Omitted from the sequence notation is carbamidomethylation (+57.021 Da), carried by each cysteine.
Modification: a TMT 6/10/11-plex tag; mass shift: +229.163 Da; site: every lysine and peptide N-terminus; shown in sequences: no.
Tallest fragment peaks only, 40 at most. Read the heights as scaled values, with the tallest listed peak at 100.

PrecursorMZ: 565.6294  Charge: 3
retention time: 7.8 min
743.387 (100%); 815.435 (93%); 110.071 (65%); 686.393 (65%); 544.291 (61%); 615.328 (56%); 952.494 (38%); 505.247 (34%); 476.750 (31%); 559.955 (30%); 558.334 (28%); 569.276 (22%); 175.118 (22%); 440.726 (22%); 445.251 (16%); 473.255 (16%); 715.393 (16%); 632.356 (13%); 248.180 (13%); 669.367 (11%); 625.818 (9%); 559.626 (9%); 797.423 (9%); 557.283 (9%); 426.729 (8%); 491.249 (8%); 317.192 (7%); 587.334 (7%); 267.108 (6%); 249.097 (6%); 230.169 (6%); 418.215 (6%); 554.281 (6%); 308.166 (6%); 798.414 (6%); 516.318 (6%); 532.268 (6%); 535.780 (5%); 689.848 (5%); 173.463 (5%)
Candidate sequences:
1) DGAAAQHEQLQAAR [almost certain, 99%]
Modified residues: only the fixed ones | Error: -2.1 ppm | Bonds covered: 10 of 13 | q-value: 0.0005 | From protein: Uncharacterized protein (CTHT_0001120, G0RYZ5) | Location: 27-40 | Protein's organism: Chaetomium thermophilum | Measured neutral mass: 1693.866 Da | Residues whose order the peaks leave open: D1-A3
Ions assigned: y1+ (175.12) | y3+ (317.19) | y4+ (445.25) | y5+ (558.33) | y6+ (686.39) | y7+ (815.44) | y8+ (952.49) | y8++ (476.75) | b3+ (473.26) | b4+ (544.29) | b5+ (615.33) | b6+ (743.39) | b7++ (440.73) | b8++ (505.25) | b9++ (569.28) | b10++ (625.82) | b11++ (689.85) | y6-NH3+ (669.37) | y7-H2O+ (797.42) | y7-NH3+ (798.41) | y9-NH3++ (532.27) | a5+ (587.33) | a6+ (715.39) | precursor-H2O+++ (559.63) | precursor-NH3+++ (559.96) | int(HE-H2O) (249.10) | int(HE) (267.11) | imm. H (110.07) | intact tag (230.17)

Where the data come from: The biological material was derived from Thermochaetoides thermophila. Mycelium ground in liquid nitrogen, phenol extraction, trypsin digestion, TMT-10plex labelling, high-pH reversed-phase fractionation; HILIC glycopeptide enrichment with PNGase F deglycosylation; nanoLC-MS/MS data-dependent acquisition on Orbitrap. Experimental condition: strain: CGMCC 3.17990; material: mycelium; medium: CCM medium; time: 3 days growth; temperature: 30, 50 and 55 °C mixed in one TMT set; fraction: 5. Protein cleavage by trypsin. The measurements used Q Exactive Plus as the mass spectrometer and HCD for fragmentation.